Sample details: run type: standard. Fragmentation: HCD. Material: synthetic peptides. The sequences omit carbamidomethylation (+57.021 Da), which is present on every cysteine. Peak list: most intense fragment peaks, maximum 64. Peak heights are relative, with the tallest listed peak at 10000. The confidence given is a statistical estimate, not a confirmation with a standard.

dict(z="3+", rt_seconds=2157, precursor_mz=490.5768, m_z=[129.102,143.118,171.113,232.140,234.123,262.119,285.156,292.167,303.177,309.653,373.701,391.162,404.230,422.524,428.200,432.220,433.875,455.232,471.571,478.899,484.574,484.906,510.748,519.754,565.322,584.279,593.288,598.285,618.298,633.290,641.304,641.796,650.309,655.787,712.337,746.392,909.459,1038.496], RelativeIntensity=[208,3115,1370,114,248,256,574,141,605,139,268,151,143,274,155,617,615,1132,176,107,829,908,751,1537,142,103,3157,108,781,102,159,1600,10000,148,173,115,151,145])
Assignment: GLNFEYKWEAGR (0.99)
PTMs: none | Precursor error: -0.9 ppm | Order taken from the database: G11-R12
Ions assigned:
143.12 → a2
171.11 → b2
232.14 → y2
234.12 → int NF-CO
262.12 → int NF
285.16 → b3
292.17 → int YK
303.18 → y3
309.65 → y5++
373.70 → y6++
391.16 → int NFE
404.23 → a4
432.22 → b4
433.88 → y10+++
455.23 → y7++
471.57 → y11+++
484.57 → parent-H2O+++
484.91 → parent-NH3+++
510.75 → b8-H2O++
519.75 → b8++
584.28 → b9++
593.29 → y9++
618.30 → y5
641.30 → y10-H2O++
641.80 → y10-NH3++
650.31 → y10++
746.39 → y6
909.46 → y7
1038.50 → b8